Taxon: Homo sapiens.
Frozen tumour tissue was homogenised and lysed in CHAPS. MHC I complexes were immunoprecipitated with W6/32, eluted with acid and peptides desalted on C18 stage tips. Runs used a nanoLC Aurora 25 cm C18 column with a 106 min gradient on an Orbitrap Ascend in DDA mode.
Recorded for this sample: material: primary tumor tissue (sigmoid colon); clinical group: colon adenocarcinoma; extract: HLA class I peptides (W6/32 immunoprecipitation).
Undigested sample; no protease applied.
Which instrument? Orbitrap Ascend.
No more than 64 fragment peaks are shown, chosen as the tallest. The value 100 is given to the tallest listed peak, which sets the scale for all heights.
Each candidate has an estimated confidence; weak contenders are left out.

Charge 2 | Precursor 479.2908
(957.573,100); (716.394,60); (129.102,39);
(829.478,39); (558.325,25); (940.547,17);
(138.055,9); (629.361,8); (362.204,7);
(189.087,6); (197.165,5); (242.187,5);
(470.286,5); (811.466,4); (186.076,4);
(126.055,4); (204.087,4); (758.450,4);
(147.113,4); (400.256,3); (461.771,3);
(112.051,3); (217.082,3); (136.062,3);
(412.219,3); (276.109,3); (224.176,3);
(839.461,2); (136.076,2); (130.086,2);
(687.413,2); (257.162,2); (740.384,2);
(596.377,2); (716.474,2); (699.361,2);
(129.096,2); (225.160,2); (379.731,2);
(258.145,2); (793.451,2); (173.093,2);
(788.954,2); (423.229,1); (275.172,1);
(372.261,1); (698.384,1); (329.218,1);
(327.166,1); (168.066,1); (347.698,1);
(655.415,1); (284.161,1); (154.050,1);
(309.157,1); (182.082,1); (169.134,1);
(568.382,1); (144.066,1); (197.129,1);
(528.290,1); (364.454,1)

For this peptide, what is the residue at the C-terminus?
The residue is lysine (K).

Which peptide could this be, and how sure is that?
KLSAPVSQK - high

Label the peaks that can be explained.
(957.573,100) prec; (716.394,60) y7; (129.102,39) y1-H2O;
(829.478,39) y8; (558.325,25) y5; (940.547,17) ?;
(138.055,9) ?; (629.361,8) y6; (362.204,7) y3;
(189.087,6) ?; (197.165,5) ?; (242.187,5) b2;
(470.286,5) prec-H2O^2; (811.466,4) b8; (186.076,4) ?;
(126.055,4) ?; (204.087,4) ?; (758.450,4) ?;
(147.113,4) y1; (400.256,3) b4; (461.771,3) ?;
(112.051,3) ?; (217.082,3) ?; (136.062,3) ?;
(412.219,3) internal-PVSQ; (276.109,3) ?; (224.176,3) b2-H2O;
(839.461,2) ?; (136.076,2) ?; (130.086,2) y1-NH3;
(687.413,2) ?; (257.162,2) y2-H2O; (740.384,2) ?;
(596.377,2) b6; (716.474,2) ?; (699.361,2) y7-NH3;
(129.096,2) ?; (225.160,2) b2-NH3; (379.731,2) ?;
(258.145,2) y2-NH3; (793.451,2) b8-H2O; (173.093,2) ?;
(788.954,2) ?; (423.229,1) ?; (275.172,1) y2;
(372.261,1) a4; (698.384,1) y7-H2O; (329.218,1) b3;
(327.166,1) ?; (168.066,1) ?; (347.698,1) ?;
(655.415,1) ?; (284.161,1) internal-PVS; (154.050,1) ?;
(309.157,1) ?; (182.082,1) ?; (169.134,1) internal-PV-CO;
(568.382,1) a6; (144.066,1) ?; (197.129,1) internal-PV;
(528.290,1) ?; (364.454,1) ?

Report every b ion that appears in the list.
b2, b3, b4, b6 and b8.

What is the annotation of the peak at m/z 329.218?
At m/z 329.218 the ion is b3, which denotes the first 3 residues (KLS), charge 1+.

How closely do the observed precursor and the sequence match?
The calculated value is m/z 479.2900, and the resulting error is +1.6 ppm.